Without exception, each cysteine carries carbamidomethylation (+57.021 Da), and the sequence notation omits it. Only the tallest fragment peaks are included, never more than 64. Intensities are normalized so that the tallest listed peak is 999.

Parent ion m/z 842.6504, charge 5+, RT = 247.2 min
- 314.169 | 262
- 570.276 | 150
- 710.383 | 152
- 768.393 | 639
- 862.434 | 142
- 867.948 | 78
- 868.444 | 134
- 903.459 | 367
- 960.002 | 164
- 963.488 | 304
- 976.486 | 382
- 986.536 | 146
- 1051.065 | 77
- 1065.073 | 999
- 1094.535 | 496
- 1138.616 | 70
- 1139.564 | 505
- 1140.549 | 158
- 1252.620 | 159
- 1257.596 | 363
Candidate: RFINSTEQYLQLQAQLFPLLAAQPAQHLGLCFHSLR
Probability: 90%
Molecular formula: C192H298N54O51S
Monoisotopic mass: 4208.2106 Da
Intensity explained: 69%
Bond coverage: 9 of 35
Source protein: Formimidoylglutamate deiminase (hutF, Q88CZ3)
Protein positions: 175-210
Protein's organism: Pseudomonas putida
Order not fixed by the main ion series: R1-Q8, Q11-L16, P18-L19, A22-Q23, P24-R36
Annotation: 1065.073 [y(19)++], 768.393 [y(13)++], 1139.564 [b(9)], 976.486 [b(8)], 903.459 [y(16)++], 960.002 [y(17)++], 1252.620 [b(10)], 710.383 [y(19)+++], 570.276 [b(9)++], 986.536 [y(26)+++], 868.444 [y(15)++ M+1], 867.948 [y(15)++], 1138.616 [y(20)++]

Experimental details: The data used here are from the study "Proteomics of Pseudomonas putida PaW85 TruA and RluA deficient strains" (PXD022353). This sample is of Pseudomonas putida KT2440 origin. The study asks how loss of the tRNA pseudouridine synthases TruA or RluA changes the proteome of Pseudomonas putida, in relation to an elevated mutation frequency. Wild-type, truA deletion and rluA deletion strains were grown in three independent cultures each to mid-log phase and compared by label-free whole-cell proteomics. The sample: strain: PaW85 (KT2440 isogenic); material: whole cells; genotype: wild type; medium: M9 glucose + casamino acids; time: mid-log phase. Proteins were digested with trypsin. Spectra from LTQ Orbitrap XL.